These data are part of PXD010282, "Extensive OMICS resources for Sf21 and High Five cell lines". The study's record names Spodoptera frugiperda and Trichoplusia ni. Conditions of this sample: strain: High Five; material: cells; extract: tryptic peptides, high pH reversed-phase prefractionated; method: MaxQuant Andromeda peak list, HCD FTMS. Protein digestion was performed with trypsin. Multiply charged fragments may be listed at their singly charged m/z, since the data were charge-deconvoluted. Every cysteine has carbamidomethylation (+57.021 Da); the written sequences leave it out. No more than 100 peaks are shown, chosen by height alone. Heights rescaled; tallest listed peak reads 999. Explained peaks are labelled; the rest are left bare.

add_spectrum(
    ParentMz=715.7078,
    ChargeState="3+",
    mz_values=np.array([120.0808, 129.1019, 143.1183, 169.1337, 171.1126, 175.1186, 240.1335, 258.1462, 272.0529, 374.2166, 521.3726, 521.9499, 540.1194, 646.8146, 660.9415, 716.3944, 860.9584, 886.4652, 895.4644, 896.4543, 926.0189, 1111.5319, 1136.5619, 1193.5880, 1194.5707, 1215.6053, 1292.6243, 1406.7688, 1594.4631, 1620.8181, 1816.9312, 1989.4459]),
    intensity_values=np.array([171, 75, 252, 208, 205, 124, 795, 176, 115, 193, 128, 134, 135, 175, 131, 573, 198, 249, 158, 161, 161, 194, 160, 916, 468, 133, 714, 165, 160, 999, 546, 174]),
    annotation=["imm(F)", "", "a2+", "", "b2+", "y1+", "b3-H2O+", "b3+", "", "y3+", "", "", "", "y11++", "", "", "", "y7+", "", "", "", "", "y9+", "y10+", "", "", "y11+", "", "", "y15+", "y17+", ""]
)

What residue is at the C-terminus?
R (arginine).

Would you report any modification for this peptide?
Modifications to report: none.

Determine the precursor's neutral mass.
Subtract 1.00728 from the m/z and multiply the result by 3: 2144.102 Da.

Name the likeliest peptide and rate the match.
GLSAPVGSALVGSYHFIDQAR
Assignment confidence: high, 99%

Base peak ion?
The peak at m/z 1620.8181 belongs to y15+, i.e. the last 15 residues (GSALVGSYHFIDQAR), charge 1+.

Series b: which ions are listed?
b2 and b3.